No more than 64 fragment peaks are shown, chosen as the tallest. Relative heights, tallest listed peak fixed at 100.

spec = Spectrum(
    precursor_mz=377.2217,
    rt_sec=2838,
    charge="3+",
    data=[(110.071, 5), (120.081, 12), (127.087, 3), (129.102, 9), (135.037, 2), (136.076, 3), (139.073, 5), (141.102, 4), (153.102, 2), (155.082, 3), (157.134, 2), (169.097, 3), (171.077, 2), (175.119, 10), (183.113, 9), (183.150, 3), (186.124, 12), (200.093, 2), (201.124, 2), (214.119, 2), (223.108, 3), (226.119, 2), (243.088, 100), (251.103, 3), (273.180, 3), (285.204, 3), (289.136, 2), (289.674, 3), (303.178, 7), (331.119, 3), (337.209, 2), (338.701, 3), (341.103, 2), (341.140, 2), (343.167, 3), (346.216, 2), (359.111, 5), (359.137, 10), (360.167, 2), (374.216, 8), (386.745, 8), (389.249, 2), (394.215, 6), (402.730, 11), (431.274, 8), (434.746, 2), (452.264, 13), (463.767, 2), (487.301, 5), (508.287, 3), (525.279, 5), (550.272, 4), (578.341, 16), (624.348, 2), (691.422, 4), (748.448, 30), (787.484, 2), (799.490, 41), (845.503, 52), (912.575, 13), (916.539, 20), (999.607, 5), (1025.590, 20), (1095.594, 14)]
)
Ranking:
1) NVAPGIFKQR, 0.99
Elemental formula: C51H84N16O13; Calculated monoisotopic mass: 1128.6404 Da; Precursor error: +2.6 ppm; Share of listed intensity explained: 32%; Bonds covered: 8 of 9; Taxon: Homo sapiens
Peak labels:
- y7, 845.503
- y6, 748.448
- y8, 916.539
- y4, 578.341
- a2, 186.124
- imm. F, 120.081
- y1, 175.119
- y3, 431.274
- y2, 303.178
- y5, 691.422
- y4 2+, 289.674
- y5 2+, 346.216
- b2, 214.119
- int APG, 226.119

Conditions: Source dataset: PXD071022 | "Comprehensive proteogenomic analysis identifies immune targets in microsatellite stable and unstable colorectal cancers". Species of origin: Homo sapiens. Sample conditions: material: primary tumor tissue (colon); clinical group: colorectal adenocarcinoma; extract: HLA class I peptides (W6/32 immunoprecipitation). No enzymatic digestion preceded the measurement of these peptides. Note that the instrument was Orbitrap Ascend.